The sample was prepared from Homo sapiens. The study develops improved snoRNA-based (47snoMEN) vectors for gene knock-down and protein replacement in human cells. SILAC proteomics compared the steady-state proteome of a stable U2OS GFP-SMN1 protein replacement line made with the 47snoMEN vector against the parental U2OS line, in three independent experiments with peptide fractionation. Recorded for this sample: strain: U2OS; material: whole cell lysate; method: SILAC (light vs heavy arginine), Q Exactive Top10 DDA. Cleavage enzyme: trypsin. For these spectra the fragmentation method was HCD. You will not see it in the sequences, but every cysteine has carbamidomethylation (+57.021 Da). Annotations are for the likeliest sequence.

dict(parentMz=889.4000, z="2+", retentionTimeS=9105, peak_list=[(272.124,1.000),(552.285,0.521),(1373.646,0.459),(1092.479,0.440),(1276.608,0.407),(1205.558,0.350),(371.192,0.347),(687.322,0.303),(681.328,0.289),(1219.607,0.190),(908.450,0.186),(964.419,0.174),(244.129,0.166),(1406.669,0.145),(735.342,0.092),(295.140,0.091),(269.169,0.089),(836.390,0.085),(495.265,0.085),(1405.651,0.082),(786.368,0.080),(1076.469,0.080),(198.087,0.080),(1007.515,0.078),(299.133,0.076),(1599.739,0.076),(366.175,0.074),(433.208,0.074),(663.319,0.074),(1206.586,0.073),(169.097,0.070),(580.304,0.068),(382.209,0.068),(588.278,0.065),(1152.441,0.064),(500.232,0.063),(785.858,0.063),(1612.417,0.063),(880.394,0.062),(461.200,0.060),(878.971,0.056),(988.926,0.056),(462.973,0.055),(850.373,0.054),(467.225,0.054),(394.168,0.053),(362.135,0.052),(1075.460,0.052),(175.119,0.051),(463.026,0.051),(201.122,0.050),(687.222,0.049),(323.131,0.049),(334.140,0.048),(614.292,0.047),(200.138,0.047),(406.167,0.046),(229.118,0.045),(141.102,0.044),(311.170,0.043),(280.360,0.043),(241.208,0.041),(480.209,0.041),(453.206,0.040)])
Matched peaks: 175.119 = y(1) | 588.278 = y(4) | 735.342 = y(5) | 850.373 = y(6) | 964.419 = y(7) | 1092.479 = y(8) | 1205.558 = y(9) | 1276.608 = y(10) | 1373.646 = y(11) | 687.322 = y(11)²⁺ | 1075.460 = y(8)-NH3 | 785.858 = y(13)-H2O²⁺ | 786.368 = y(13)-NH3²⁺ | 880.394 = precursor-H2O²⁺
Rank 1: [Acetyl]-M[Oxidation]TNPAIQNDFSYYR (0.99)
Modifications: acetylation on the N-terminus and oxidation on M1
Molecular formula: C78H112N20O26S
Calculated mass: 1776.7777 Da
Error: +4.3 ppm
Share of listed intensity explained: 33%
Bonds covered: 9 of 13
Protein match: CYFIP-related Rac1 interactor B (CYRIB, Q9NUQ9)
Location: 147-160
Species: Homo sapiens
Observed mass: 1776.785 Da
Residues whose order the peaks leave open: M1-N3, S11-Y13